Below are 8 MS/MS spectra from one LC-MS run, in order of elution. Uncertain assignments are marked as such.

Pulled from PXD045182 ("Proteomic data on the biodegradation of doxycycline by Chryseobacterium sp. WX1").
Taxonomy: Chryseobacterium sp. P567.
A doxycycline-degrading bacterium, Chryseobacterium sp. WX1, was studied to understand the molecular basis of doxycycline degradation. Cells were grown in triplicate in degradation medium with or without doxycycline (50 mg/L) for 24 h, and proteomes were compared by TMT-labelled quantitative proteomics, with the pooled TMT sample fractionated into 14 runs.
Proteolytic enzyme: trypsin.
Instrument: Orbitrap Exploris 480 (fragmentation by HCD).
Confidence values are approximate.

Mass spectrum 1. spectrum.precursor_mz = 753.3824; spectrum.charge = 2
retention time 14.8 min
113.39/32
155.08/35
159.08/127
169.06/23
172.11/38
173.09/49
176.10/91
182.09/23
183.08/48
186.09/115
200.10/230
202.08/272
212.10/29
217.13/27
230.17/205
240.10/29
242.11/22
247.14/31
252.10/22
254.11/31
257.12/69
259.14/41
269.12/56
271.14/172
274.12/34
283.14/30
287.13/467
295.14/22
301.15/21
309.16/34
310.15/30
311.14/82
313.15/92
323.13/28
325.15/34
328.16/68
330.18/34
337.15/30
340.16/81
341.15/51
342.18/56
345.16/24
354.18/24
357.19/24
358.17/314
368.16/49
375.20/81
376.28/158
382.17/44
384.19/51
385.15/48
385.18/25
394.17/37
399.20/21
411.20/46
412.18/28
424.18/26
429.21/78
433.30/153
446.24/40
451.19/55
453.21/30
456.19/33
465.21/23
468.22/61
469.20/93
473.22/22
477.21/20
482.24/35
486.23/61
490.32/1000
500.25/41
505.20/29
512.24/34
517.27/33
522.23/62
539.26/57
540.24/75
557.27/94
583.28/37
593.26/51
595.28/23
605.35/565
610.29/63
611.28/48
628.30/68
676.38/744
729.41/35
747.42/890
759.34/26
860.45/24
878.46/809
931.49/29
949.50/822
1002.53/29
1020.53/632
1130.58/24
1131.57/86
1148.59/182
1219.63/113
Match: TGQAQAAMAADGGK[TMT6plex] (99%)
Bond coverage: 12 of 13; Residues the ladder does not order: T1-G2
Assignments:
ion	m/z
y3	490.32
y6	747.42
y8	949.50
y7	878.46
y5	676.38
y9	1020.53
y4	605.35
b3	287.13
b4	358.17
internal QA	200.10
cleaved tag	230.17
y10	1148.59
internal AQA	271.14
y1	376.28
y2	433.30
b2	159.08
internal GQ	186.09
y11	1219.63
b6	557.27
b5-NH3	469.20
y10-NH3	1131.57
b4-H2O	340.16
b6-NH3	540.24
internal GQA	257.12
internal QAQ	328.16
b7	628.30
b7-H2O	610.29
b5-H2O	468.22
b5	486.23
b6-H2O	539.26
b3-H2O	269.12
internal AQAA	342.18
b4-NH3	341.15
b7-NH3	611.28
a3	259.14
internal QA-CO	172.11
y6-H2O	729.41
internal AAM	274.12
a4	330.18
y8-H2O	931.49
y9-H2O	1002.53
b8	759.34
internal GQAQ	385.18
y10-H2O	1130.58
y7-H2O	860.45
internal AAMA	345.16
internal QAQA	399.20

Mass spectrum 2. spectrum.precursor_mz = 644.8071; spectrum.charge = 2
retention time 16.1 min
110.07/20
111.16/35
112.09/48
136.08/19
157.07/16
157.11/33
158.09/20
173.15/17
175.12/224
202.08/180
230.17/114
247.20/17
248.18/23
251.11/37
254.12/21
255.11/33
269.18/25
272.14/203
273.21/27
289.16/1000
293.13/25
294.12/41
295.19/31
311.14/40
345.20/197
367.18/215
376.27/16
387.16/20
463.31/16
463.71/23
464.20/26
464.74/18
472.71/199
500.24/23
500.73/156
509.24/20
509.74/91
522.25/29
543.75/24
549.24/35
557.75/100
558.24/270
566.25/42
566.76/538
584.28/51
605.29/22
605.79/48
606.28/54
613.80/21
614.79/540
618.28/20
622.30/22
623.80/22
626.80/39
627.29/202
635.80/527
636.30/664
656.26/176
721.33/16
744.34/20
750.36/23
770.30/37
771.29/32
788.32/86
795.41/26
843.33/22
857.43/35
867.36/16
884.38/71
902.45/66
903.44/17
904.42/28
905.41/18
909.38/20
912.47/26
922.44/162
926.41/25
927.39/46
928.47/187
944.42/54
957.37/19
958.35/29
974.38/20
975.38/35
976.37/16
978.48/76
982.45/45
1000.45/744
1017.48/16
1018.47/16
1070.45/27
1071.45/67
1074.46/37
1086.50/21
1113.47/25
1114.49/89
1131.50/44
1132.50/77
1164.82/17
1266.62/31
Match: [TMT6plex]-DYGGQLDNR, carrying a sodium ion in place of a proton (+21.982 Da) at an undetermined site (90%)
Assignments:
ion	m/z
y2	289.16
b7	1000.45
parent-NH3++	636.30
parent-H2O++	635.80
y1	175.12
y2-NH3	272.14
y8++	472.71
b1	345.20
cleaved tag	230.17
b8	1114.49
y8	944.42
immonium R-NH3	112.09
y8-NH3	927.39
b7-H2O	982.45
y1-H2O	157.11
y8-NH3++	464.20
y8-H2O	926.41
y8-H2O++	463.71
b5	750.36
b4	622.30
a8	1086.50
y1-NH3	158.09
immonium Y	136.08

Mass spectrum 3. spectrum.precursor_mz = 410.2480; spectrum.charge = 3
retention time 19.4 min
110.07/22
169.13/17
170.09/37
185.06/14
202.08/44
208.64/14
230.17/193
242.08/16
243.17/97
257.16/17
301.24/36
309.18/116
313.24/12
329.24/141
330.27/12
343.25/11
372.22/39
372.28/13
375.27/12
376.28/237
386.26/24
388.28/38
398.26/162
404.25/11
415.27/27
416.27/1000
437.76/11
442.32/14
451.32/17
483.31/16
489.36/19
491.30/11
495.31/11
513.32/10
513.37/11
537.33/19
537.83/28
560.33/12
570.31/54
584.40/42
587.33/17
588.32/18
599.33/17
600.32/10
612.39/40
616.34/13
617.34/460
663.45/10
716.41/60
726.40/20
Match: [TMT6plex]-VSPVGS[Dehydrated]DK[TMT6plex] (85%); else another sequence or form (15%)
Bond coverage: 7 of 7; Residues the ladder does not order: none
Assignments:
ion	m/z
b2	416.27
y4	617.34
y1	376.28
cleaved tag	230.17
b2-H2O	398.26
b1	329.24
y4++	309.18
y5	716.41
a4	584.40
b4	612.39
a2	388.28
a1	301.24
y4-H2O	599.33
internal GS[Dehydrated]D	242.08
internal S[Dehydrated]D	185.06
y3	560.33
y2	491.30
b3-H2O	495.31
parent-H2O+++	404.25
y4-NH3	600.32

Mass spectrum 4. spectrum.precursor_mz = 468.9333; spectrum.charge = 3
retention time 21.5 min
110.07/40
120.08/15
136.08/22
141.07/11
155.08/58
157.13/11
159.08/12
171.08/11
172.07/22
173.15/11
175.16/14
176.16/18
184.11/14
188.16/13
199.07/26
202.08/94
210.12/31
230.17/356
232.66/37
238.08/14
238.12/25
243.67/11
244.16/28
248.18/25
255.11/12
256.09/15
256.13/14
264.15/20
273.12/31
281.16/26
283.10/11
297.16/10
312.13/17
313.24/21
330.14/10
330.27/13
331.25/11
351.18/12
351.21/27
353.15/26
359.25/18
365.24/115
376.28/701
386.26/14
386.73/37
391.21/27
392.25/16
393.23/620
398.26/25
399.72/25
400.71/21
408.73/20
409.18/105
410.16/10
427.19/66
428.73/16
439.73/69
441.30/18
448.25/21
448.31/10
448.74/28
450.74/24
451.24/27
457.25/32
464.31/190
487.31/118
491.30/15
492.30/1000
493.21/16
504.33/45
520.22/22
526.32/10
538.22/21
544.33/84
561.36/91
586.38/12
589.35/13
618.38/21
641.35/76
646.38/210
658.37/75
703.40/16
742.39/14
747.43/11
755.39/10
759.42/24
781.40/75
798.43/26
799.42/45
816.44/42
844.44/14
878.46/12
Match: [TMT6plex]-YVPGTD[Dehydrated]GQK[TMT6plex] (85%); else another sequence or form (15%)
Bond coverage: 8 of 8; Residues the ladder does not order: none
Assignments:
ion	m/z
b2	492.30
y1	376.28
b1	393.23
cleaved tag	230.17
b4	646.38
a2	464.31
y2-NH3	487.31
a1	365.24
y3	561.36
y3-NH3	544.33
y4-NH3	641.35
y4	658.37
internal PG	155.08
y2	504.33
y6-NH3	799.42
y6	816.44
y7++	457.25
y7-NH3++	448.74
y2-NH3++	244.16
y6-H2O	798.43
internal TD[Dehydrated]	199.07
internal PGTD[Dehydrated]	353.15
y6-H2O++	399.72
internal PGT-H2O	238.12
y5	759.42
immonium Y	136.08
y7-H2O++	448.25
internal PGTD[Dehydrated]GQ	538.22
a4	618.38
y6++	408.73
y1-NH3	359.25
internal GTD[Dehydrated]	256.09
internal GTD[Dehydrated]-H2O	238.08
b6	844.44
y5-NH3	742.39
internal PGT	256.13
b3	589.35
internal GT	159.08
internal TD[Dehydrated]-CO	171.08
b5	747.43
internal D[Dehydrated]GQ	283.10
internal GT-H2O	141.07
internal PGTD[Dehydrated]G	410.16

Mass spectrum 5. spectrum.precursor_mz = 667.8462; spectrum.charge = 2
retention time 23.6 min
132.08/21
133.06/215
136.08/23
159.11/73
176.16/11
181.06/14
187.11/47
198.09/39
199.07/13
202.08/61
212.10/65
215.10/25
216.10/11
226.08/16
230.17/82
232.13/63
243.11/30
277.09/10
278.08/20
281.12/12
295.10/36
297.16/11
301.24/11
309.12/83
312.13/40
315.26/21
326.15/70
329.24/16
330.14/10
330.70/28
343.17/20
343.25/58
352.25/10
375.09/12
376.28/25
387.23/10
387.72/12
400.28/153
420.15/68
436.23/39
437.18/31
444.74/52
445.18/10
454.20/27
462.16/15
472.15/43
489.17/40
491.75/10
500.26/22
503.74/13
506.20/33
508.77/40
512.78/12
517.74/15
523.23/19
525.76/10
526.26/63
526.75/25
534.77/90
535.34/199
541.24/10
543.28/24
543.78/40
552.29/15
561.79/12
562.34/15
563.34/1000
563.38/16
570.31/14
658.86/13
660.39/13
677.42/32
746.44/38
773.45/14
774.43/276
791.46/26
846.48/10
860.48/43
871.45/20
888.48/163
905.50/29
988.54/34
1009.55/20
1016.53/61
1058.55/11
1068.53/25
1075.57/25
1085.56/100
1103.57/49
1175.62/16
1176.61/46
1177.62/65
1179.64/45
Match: [TMT6plex]-LGYPNNQSVN (99%)
Bond coverage: 9 of 9; Residues the ladder does not order: none
Assignments:
ion	m/z
b3	563.34
b5	774.43
y1	133.06
a3	535.34
b6	888.48
b2	400.28
b8-H2O	1085.56
cleaved tag	230.17
internal SV-CO	159.11
internal PNN	326.15
internal PN	212.10
y2	232.13
b7	1016.53
b1	343.25
b8	1103.57
internal SV	187.11
a6	860.48
internal NQS-H2O	312.13
internal QS-H2O	198.09
a5	746.44
a7	988.54
internal NQ	243.11
internal PNNQ	454.20
y2-NH3	215.10
a8	1075.57
immonium Y	136.08
a1	315.26
b6-NH3	871.45
b4	660.39
internal QS	216.10
internal NQS	330.14
internal PNNQS	541.24

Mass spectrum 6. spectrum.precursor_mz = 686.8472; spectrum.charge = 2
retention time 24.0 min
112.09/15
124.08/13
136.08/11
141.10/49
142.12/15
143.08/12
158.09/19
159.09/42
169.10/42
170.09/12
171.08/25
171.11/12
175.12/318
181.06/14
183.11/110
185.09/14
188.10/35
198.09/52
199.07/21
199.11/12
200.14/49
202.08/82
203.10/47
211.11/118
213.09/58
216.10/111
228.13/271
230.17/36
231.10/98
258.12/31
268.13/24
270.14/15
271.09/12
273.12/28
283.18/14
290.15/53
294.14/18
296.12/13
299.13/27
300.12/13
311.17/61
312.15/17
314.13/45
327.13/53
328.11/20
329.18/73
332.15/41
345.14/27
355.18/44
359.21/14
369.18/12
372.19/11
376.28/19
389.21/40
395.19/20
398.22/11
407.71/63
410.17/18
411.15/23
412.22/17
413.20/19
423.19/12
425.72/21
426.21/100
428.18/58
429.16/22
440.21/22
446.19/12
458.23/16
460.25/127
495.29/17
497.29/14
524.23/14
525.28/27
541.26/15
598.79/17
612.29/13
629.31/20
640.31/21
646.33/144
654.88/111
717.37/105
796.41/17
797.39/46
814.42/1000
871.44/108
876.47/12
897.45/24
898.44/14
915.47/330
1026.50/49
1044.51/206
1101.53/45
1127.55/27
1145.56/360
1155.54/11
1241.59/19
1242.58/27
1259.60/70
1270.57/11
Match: INTETPAWAVDR (99%)
Bond coverage: 11 of 11; Residues the ladder does not order: none
Assignments:
ion	m/z
y7	814.42
y10	1145.56
y8	915.47
y1	175.12
b2	228.13
y9	1044.51
y5	646.33
y4	460.25
b2-NH3	211.11
internal NT	216.10
y6	717.37
internal PAWA	426.21
internal TE	231.10
b3	329.18
y11	1259.60
y7++	407.71
b3-H2O	311.17
internal TE-H2O	213.09
internal NTE-H2O	327.13
y2	290.15
internal NT-H2O	198.09
a2	200.14
y9-H2O	1026.50
internal PA-CO	141.10
internal TE-CO	203.10
y7-NH3	797.39
internal TET-H2O	314.13
internal PAW	355.18
internal PA	169.10
immonium W	159.09
internal TET	332.15
y3	389.21
internal NT-CO	188.10
internal AW	258.12
y2-NH3	273.12
y10-H2O	1127.55
internal NTE	345.14
internal PAWAV	525.28
y11-NH3	1242.58
y8-H2O	897.45
b4-H2O	440.21
internal PAWAVD	640.31
y5-NH3	629.31
y11-H2O	1241.59
y1-NH3	158.09
y7-H2O	796.41
b3-NH3	312.15
b5-H2O	541.26
immonium R-NH3	112.09
internal TPA	270.14
y8-NH3	898.44
internal TP	199.11
internal NTET	446.19
internal AV	171.11
y3-NH3	372.19

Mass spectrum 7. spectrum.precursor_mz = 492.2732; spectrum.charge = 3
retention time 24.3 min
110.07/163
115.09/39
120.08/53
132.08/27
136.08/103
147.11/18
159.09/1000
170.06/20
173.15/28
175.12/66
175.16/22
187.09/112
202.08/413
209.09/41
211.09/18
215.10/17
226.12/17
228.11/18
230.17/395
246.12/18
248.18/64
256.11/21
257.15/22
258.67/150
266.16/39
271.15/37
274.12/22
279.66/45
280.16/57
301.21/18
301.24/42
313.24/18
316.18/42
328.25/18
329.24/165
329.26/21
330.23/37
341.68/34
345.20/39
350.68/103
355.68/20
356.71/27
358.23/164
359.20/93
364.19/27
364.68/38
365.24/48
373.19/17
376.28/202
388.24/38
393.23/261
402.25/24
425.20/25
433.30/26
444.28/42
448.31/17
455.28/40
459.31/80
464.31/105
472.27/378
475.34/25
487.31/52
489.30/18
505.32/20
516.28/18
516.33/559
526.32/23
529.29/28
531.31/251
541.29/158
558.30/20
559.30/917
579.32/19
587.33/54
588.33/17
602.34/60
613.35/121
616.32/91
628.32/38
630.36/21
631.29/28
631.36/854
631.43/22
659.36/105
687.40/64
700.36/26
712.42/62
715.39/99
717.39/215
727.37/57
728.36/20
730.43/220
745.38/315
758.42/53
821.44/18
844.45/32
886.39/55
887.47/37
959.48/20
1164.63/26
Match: [TMT6plex]-QNSWVDGT[Dehydrated]K[TMT6plex] (90%)
Bond coverage: 8 of 8; Residues the ladder does not order: none
Assignments:
ion	m/z
immonium W	159.09
b3	559.30
y4	631.36
y3	516.33
cleaved tag	230.17
b2	472.27
b4	745.38
a3	531.31
y5	730.43
a4	717.39
y1	376.28
b1	358.23
b3-H2O	541.29
y3++	258.67
y4-H2O	613.35
y2	459.31
y5-H2O	712.42
b4-H2O	727.37
y4++	316.18
a2	444.28
a1	330.23
b5	844.45
y5-H2O++	356.71
internal SW	274.12
internal SW-H2O	256.11
b4-NH3	728.36
b6	959.48
internal SW-CO	246.12
internal VD	215.10

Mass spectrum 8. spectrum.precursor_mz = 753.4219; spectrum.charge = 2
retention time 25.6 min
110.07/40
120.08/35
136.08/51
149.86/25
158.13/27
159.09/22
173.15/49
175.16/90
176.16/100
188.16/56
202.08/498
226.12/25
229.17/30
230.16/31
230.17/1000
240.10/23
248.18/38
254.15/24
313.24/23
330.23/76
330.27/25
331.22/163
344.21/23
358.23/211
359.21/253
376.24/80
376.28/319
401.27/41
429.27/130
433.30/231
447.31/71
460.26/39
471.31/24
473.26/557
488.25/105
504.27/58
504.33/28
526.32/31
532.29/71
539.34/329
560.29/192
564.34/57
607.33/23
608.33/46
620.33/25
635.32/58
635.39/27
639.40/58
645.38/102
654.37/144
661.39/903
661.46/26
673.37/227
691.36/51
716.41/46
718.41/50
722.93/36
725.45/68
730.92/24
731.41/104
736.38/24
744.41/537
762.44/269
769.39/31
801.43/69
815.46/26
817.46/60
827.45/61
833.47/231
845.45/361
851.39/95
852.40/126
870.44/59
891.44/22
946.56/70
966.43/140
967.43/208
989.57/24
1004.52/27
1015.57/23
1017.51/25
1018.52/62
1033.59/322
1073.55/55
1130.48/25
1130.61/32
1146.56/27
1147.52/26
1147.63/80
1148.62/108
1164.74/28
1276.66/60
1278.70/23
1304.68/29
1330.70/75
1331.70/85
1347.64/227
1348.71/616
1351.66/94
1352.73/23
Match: [TMT6plex]-QN[Deamidated]SLATPMGK[TMT6plex] (80%); else [TMT6plex]-Q[Deamidated]NSLATPMGK[TMT6plex] (15%)
The fragments leave the site open.
Assignments under the best match:
ion	m/z
cleaved tag	230.17
y4	661.39
b2	473.26
b5	744.41
b6	845.45
y8	1033.59
y1	376.28
y5	762.44
y6	833.47
y2	433.30
b4	673.37
b1	358.23
b3	560.29
y9	1148.62
a4	645.38
a1	330.23
a3	532.29
y7	946.56
b6-H2O	827.45
a6	817.46
y3	564.34
b8	1073.55
a5	716.41
y9-H2O	1130.61
y6-H2O	815.46
y8-H2O	1015.57